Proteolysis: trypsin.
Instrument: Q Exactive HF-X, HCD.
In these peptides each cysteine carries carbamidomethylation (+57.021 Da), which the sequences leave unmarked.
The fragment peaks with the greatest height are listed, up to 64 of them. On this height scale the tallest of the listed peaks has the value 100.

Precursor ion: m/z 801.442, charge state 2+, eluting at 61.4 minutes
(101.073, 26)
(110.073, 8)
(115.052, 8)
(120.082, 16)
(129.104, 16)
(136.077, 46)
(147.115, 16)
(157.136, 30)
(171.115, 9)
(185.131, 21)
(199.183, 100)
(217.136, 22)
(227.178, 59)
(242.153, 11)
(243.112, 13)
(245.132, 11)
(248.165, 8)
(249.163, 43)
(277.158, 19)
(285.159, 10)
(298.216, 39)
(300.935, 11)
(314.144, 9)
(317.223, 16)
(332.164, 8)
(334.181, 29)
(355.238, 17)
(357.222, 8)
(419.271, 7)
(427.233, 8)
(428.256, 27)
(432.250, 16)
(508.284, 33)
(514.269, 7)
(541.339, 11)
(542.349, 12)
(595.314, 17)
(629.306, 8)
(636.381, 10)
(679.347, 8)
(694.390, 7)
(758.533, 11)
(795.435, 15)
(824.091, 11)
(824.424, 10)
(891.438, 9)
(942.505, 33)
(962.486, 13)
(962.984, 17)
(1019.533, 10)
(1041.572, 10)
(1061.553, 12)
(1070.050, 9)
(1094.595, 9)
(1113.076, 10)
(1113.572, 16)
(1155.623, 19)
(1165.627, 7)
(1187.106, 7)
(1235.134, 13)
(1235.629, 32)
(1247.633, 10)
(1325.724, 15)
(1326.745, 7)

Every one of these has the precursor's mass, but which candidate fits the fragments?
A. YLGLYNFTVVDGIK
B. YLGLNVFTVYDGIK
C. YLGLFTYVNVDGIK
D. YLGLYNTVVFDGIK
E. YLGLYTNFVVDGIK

Option: B; peptide: YLGLNVFTVYDGIK.

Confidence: high, 99%
Assignments: y(1) at 147.115, y(3) at 317.223, y(4) at 432.250, y(5) at 595.314, y(6) at 694.390, y(7) at 795.435, y(8) at 942.505, y(9) at 1041.572, y(10) at 1155.623, y(12) at 1325.724, b(2) at 277.158, b(3) at 334.181, y(1)-H2O at 129.104, a(2) at 249.163, int GLN at 285.159, Imm-F at 120.082, Imm-Y at 136.077